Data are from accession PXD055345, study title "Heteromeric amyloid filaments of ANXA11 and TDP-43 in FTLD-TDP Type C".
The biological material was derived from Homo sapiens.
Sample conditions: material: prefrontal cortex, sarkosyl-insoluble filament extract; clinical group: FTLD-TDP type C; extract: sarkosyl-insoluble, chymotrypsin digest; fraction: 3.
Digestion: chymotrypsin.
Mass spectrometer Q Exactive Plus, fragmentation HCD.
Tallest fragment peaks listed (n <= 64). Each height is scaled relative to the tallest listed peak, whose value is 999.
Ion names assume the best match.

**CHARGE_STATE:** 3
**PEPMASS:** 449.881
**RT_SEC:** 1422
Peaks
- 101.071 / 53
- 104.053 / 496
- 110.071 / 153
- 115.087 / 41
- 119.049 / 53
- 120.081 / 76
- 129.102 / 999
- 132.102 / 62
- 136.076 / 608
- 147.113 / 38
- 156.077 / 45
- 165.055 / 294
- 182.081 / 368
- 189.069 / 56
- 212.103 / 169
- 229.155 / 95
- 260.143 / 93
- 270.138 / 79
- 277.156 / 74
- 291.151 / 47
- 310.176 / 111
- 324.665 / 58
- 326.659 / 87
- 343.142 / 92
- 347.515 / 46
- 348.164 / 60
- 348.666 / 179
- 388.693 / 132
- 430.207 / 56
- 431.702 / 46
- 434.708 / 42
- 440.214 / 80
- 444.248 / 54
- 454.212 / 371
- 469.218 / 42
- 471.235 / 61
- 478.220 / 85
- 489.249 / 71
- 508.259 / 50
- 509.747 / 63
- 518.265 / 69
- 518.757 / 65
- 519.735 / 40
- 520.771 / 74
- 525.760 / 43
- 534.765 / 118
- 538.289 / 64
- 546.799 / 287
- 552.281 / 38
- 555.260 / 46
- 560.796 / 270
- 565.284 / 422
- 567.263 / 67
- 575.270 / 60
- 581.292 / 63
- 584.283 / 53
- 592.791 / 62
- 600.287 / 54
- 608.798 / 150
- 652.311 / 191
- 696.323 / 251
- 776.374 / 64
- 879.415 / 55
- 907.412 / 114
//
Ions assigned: 182.081: y1 +Y, 310.176: y2 +K, 555.260: y4 +NM, 652.311: y5 +P, 326.659: y5^2+, 608.798: y10^2+, 189.069: b2 +MG, 581.292: b5 +VRH, 291.151: b5^2+, 696.323: b6 +D, 348.666: b6^2+, 907.412: b8 +PN, 454.212: b8^2+, 519.735: b9^2+ +M, 600.287: y10-NH3^2+, 575.270: b10-NH3^2+, 260.143: a3, 212.103: PN internal, 343.142: PNM internal, 471.235: PNMK internal, 508.259: VRHD internal, 104.053: immonium M, 110.071: immonium H, 136.076: immonium Y
Hits:
1. MGVRHDPNMKY (prob. 0.99)
Chemical formula: C57H90N18O16S2; Calculated monoisotopic mass: 1346.6224 Da; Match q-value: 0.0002; Residues the ladder does not order: V3-H5